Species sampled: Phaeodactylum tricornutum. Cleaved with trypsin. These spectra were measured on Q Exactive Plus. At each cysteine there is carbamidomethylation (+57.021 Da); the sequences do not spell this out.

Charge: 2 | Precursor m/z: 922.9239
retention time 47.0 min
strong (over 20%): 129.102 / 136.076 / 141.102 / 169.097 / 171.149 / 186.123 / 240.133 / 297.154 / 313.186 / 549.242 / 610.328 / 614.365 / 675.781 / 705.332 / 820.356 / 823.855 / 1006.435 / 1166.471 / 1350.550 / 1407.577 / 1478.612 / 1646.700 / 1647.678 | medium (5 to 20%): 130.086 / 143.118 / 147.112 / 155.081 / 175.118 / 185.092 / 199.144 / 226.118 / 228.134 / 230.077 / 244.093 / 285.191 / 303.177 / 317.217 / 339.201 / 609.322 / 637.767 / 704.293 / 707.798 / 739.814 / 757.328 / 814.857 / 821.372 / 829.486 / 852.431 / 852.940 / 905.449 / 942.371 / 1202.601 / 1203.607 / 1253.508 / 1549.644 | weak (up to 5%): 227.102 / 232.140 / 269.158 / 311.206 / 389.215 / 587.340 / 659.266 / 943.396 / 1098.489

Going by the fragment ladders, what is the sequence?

Converting the precursor at m/z 922.9239 (2+) to neutral mass gives 1843.833 Da.

y series, C-terminal end first, starting from the mass of water plus a proton (19.018):
y? 389.215: +370.197 = a gap, left open
y? 549.242: +160.027 = C(+57.02)
y? 705.332: +156.090 = a gap (could be R, or G + V, in either order)
y? 820.356: +115.024 = D
y? 1006.435: +186.079 = W
y? 1166.471: +160.036 = C(+57.02)
y? 1253.508: +87.037 = S
y? 1350.550: +97.042 = P
y? 1407.577: +57.027 = G
y? 1478.612: +71.035 = A
y? 1549.644: +71.032 = A
y? 1646.700: +97.056 = P
Going from the last y ion to the whole peptide (MH+): 198.14 = a mass that would fit V + V

That gives {198.14}PAAGPSCWD{156.090}C{370.197}; these steps do not settle the rest.

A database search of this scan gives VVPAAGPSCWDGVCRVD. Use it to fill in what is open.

198.14: VV, 198.137 by calculation
156.090: GV, 156.090 by calculation
370.197: RVD, 370.196 by calculation
Calculated mass 1843.835 Da; observed 1843.833 Da.

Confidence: confident, 99%
Ions assigned: y3 (389.215) | y4 (549.242) | y6 (705.332) | y7 (820.356) | y8 (1006.435) | y9 (1166.471) | y10 (1253.508) | y11 (1350.550) | y11++ (675.781) | y12 (1407.577) | y12++ (704.293) | y13 (1478.612) | y13++ (739.814) | y14 (1549.644) | y15 (1646.700) | y15++ (823.855) | b2 (199.144) | y15-H2O++ (814.857) | a2 (171.149) | int(PA-CO) (141.102) | int(GP) (155.081) | int(PA) (169.097) | int(PS) (185.092) | int(AGP) (226.118) | int(PAA) (240.133) | int(PAAG) (297.154) | int(VPAA) (339.201)